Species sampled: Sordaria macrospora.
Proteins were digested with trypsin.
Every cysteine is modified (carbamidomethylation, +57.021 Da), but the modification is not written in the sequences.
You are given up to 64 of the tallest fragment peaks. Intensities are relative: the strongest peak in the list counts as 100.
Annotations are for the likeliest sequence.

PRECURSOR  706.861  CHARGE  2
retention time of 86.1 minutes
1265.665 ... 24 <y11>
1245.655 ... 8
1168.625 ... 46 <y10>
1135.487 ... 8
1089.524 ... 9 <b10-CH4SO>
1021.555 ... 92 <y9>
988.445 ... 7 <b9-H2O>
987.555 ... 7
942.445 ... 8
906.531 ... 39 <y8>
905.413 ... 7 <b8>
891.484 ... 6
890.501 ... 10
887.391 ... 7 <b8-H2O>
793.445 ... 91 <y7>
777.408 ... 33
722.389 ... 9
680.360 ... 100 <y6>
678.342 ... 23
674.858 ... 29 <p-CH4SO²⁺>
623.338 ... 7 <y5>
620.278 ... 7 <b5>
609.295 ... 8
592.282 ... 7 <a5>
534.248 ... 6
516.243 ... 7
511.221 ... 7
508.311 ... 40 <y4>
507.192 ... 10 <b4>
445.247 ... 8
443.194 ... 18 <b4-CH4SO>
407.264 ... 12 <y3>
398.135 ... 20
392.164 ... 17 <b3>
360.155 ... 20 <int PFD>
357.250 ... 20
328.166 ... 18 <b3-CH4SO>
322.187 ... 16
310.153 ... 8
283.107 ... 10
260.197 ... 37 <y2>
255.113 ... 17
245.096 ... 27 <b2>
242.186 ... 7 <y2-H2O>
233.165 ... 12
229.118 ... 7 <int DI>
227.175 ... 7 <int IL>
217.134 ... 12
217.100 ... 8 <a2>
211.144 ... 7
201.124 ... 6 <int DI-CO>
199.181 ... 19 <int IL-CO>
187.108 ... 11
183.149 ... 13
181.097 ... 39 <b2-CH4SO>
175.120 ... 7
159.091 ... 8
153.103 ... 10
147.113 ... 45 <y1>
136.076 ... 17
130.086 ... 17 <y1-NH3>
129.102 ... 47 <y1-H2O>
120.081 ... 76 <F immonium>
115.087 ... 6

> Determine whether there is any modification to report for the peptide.
Yes. Mods: oxidation on M1.

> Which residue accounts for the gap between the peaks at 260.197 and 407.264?
A residue mass of 147.068, that of phenylalanine (F), matches the observed gap of 147.067.

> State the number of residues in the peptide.
Peptide length = 12 residues.

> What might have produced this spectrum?
M[Oxidation]PFDILGDTFLK (prob. 0.99)

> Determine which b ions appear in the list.
b2, b3, b4, b5 and b8.

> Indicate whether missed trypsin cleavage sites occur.
There are none.